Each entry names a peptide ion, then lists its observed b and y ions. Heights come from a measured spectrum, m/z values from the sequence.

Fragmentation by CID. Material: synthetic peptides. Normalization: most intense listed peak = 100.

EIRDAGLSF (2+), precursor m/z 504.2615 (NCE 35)
- 166.09/25 (y1)
- 253.12/63 (y2)
- 366.20/4 (y3)
- 378.21/7 (b7^2)
- 399.24/8 (b3)
- 421.72/51 (b8^2)
- 423.22/4 (y4)
- 514.26/3 (b4)
- 585.30/7 (b5)
- 609.29/2 (y6)
- 642.32/7 (b6)
- 755.40/100 (b7)
- 842.44/51 (b8)

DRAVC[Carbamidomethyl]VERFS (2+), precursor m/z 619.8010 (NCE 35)
- 253.12/1 (y2)
- 272.14/2 (b2)
- 409.22/8 (y3)
- 442.24/3 (b4)
- 493.75/23 (b8^2)
- 538.26/3 (y4)
- 562.29/100 (y9^2)
- 567.28/11 (b9^2)
- 602.27/9 (b5)
- 637.33/3 (y5)
- 701.34/5 (b6)
- 797.36/10 (y6)
- 830.38/12 (b7)
- 896.43/5 (y7)
- 967.47/11 (y8)

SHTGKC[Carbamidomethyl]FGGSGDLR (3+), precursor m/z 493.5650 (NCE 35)
- 225.10/31 (b2)
- 288.20/25 (y2)
- 326.15/6 (b3)
- 336.15/8 (b6^2)
- 409.68/8 (b7^2)
- 438.20/6 (b8^2)
- 460.25/8 (y4)
- 466.71/6 (b9^2)
- 484.72/25 (y9^2)
- 547.28/6 (y5)
- 577.27/44 (y11^2)
- 596.25/25 (b12^2)
- 604.30/11 (y6)
- 627.80/100 (y12^2)
- 661.33/14 (y7)
- 808.39/3 (y8)
- 968.43/3 (y9)